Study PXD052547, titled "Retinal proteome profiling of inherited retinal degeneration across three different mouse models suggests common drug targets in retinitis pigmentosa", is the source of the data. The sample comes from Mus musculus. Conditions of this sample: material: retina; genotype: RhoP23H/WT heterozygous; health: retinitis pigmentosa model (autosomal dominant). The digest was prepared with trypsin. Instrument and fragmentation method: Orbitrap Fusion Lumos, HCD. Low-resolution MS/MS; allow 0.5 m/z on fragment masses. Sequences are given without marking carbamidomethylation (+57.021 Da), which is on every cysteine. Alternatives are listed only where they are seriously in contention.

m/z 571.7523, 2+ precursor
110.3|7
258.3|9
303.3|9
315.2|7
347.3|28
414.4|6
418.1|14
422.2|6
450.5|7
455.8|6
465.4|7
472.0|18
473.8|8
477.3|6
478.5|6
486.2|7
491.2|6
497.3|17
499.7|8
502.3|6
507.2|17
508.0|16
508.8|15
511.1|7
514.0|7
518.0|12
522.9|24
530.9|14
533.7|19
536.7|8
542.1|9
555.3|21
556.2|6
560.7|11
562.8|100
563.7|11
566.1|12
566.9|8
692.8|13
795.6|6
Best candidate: EASYHHDAGR
Match probability: 0.99
Modified residues: none
Elemental formula: C47H67N17O17
Calculated mass: 1141.4901 Da
Error: -0.0 ppm
Explained intensity: 37%
Bond coverage: 5 of 9
From protein: Serine/threonine-protein phosphatase 2B catalytic subunit gamma isoform (Ppp3cc, P48455)
Taxon: Mus musculus
Stretches of unproven order: S3-H5, A8-R10
Peaks accounted for: 303.3 = y3, 418.1 = y4, 555.3 = y5, 472.0 = y8²⁺, 507.2 = y9²⁺, 562.8 = prec-H2O²⁺, 110.3 = Imm-H, 556.2 = y5 M+1